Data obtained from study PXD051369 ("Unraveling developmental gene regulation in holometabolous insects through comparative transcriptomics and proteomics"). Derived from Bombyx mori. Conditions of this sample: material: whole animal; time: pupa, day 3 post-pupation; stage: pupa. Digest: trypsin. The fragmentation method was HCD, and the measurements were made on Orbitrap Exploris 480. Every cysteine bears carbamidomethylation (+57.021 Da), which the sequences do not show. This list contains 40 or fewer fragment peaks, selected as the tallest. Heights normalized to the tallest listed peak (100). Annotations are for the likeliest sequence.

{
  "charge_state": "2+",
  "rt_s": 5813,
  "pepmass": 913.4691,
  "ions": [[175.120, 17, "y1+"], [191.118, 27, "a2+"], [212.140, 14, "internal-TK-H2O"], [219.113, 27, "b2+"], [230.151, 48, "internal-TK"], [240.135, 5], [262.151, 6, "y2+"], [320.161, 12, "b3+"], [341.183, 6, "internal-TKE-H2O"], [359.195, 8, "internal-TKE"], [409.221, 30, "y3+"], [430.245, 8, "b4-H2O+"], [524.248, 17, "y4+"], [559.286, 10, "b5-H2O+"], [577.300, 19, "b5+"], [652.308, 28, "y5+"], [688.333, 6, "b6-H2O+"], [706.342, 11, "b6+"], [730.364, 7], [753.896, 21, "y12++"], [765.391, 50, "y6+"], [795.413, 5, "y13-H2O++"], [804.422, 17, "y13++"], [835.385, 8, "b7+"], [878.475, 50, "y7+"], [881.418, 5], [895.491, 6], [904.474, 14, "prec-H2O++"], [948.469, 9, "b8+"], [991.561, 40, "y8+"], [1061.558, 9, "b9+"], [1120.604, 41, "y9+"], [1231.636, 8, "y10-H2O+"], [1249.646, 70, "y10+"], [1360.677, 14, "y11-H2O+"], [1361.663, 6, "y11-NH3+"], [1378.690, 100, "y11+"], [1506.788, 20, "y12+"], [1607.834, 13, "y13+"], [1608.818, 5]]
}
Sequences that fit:
1) AFTKEEELLLQDFSR, probability 0.99
Monoisotopic mass: 1824.9258 Da
Error: -1.2 ppm
Explained intensity: 97%
Bonds covered: 13 of 14
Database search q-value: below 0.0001
Protein: Translocon-associated protein subunit gamma (100101160, Q2F5K1)
Position in protein: 8-22